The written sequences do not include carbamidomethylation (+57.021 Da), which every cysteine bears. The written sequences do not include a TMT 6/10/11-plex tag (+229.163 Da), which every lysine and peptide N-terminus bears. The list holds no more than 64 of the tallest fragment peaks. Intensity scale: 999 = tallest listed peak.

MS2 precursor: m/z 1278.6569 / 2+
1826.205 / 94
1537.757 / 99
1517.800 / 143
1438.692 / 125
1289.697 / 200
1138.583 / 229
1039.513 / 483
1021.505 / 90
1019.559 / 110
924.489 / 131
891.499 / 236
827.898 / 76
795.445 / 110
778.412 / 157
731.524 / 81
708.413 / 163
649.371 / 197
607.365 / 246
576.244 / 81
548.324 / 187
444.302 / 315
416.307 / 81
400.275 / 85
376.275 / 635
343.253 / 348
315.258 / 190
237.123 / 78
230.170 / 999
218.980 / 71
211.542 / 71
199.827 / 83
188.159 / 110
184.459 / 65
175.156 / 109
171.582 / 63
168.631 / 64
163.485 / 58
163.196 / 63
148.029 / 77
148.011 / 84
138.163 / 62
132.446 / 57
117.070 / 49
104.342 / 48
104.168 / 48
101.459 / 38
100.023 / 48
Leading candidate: LTYTSEDVEGNVQLETGDK
P(correct): 0.99
Theoretical neutral mass: 2555.3008 Da | Error: -0.6 ppm | Bond coverage: 16 of 18 | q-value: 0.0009 | Organism: Mus musculus | Observed mass: 2555.299 Da | Peptide ends: one end was not made by the enzyme | Order not shown by the fragments: G10-N11, G17-D18
Matched peaks:
1826.205 / 94 [none]
1537.757 / 99 [b12]
1517.800 / 143 [y12]
1438.692 / 125 [b11]
1289.697 / 200 [y10]
1138.583 / 229 [b8]
1039.513 / 483 [b7]
1021.505 / 90 [b7-H2O]
1019.559 / 110 [y7]
924.489 / 131 [b6]
891.499 / 236 [y6]
827.898 / 76 [none]
795.445 / 110 [b5]
778.412 / 157 [y5]
731.524 / 81 [none]
708.413 / 163 [b4]
649.371 / 197 [y4]
607.365 / 246 [b3]
576.244 / 81 [none]
548.324 / 187 [y3]
444.302 / 315 [b2]
416.307 / 81 [a2]
400.275 / 85 [none]
376.275 / 635 [y1]
343.253 / 348 [b1]
315.258 / 190 [a1]
237.123 / 78 [none]
230.170 / 999 [cleaved tag]
218.980 / 71 [none]
211.542 / 71 [none]
199.827 / 83 [none]
188.159 / 110 [none]
184.459 / 65 [none]
175.156 / 109 [none]
171.582 / 63 [none]
168.631 / 64 [none]
163.485 / 58 [none]
163.196 / 63 [none]
148.029 / 77 [none]
148.011 / 84 [none]
138.163 / 62 [none]
132.446 / 57 [none]
117.070 / 49 [none]
104.342 / 48 [none]
104.168 / 48 [none]
101.459 / 38 [none]
100.023 / 48 [none]

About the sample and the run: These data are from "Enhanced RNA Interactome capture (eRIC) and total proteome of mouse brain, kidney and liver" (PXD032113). Organism of origin: Mus musculus. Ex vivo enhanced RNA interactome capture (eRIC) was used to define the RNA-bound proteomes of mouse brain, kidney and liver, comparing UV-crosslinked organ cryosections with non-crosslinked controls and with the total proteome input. The sample: strain: C57BL/6J; genotype: wild type. Enzyme used for proteolysis: trypsin. Tandem mass spectra were obtained on Orbitrap Fusion Lumos.